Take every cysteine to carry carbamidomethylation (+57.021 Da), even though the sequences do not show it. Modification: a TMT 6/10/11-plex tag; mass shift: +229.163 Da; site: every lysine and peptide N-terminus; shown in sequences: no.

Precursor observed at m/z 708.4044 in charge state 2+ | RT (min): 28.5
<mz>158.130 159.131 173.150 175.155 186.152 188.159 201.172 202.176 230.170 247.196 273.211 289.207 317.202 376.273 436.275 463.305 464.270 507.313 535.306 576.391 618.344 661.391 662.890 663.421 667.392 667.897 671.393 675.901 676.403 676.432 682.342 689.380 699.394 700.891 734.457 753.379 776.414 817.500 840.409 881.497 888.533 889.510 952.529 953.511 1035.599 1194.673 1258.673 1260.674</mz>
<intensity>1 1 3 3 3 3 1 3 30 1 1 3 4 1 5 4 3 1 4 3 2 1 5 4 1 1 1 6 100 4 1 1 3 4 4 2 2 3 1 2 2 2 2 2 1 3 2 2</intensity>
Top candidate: SFAM(ox)ASISK
Confidence: confident
Formula: C57[13C]8H108N12[15N]2O18S
Theoretical neutral mass: 1414.7896 Da
Intensity explained: 78%
Bonds covered: 8 of 8
Assignments:
230.17: tag ion
289.21: a1
317.20: b1
376.27: y1
436.28: a2
463.31: y2
464.27: b2
507.31: a3
535.31: b3
576.39: y3
618.34: b4-CH4SO
663.42: y4
676.40: precursor-CH4SO²⁺
682.34: b4
689.38: b5-CH4SO
699.39: precursor-H2O²⁺
734.46: y5
753.38: b5
776.41: b6-CH4SO
817.50: y6-CH4SO
840.41: b6
881.50: y6
888.53: y7-CH4SO
952.53: y7
1035.60: y8-CH4SO

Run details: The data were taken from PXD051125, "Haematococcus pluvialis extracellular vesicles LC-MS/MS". Conditions of this sample: organism: Haematococcus pluvialis; material: extracellular vesicles from culture medium; treatment: high light (350 µmol/m2/s) and sodium acetate (45 mM) stress; extract: exosome protein extraction kit, tryptic peptides; method: TMT labelling, HPLC fractionation, LC-MS/MS. Protease for the digest: trypsin.